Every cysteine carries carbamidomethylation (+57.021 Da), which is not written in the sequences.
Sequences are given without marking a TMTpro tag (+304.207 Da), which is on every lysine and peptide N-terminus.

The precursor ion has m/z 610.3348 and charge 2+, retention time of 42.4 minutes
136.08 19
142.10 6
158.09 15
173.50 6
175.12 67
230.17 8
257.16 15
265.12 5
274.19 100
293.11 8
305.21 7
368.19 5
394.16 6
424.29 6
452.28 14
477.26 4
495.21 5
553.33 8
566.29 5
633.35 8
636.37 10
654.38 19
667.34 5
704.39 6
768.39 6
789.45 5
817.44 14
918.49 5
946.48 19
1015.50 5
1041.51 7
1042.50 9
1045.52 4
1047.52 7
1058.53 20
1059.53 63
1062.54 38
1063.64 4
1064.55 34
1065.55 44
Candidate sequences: {"FTTYEVR": "99%"}
Formula: C50[13C]7H87N11[15N]2O16
Theoretical neutral mass: 1218.6569 Da
Precursor error: -1.5 ppm
Matched intensity: 56%
Measured neutral mass: 1218.655 Da
Order not shown by the fragments: none
Annotated peaks: {"175.12": "y1", "274.19": "y2", "566.29": "y4", "667.34": "y5", "768.39": "y6", "452.28": "b1", "553.33": "b2", "654.38": "b3", "817.44": "b4", "946.48": "b5", "158.09": "y1-NH3", "257.16": "y2-NH3", "636.37": "b3-H2O", "424.29": "a1", "789.45": "a4", "918.49": "a5", "265.12": "TY internal", "293.11": "YE internal", "394.16": "TYE internal", "495.21": "TTYE internal", "136.08": "imm(Y)", "305.21": "cleaved tag"}

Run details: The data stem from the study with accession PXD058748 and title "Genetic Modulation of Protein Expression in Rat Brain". The sample originates from Rattus norvegicus. Sample conditions: material: whole brain. The protease used was trypsin. MS instrument: Orbitrap Fusion | fragmentation: HCD.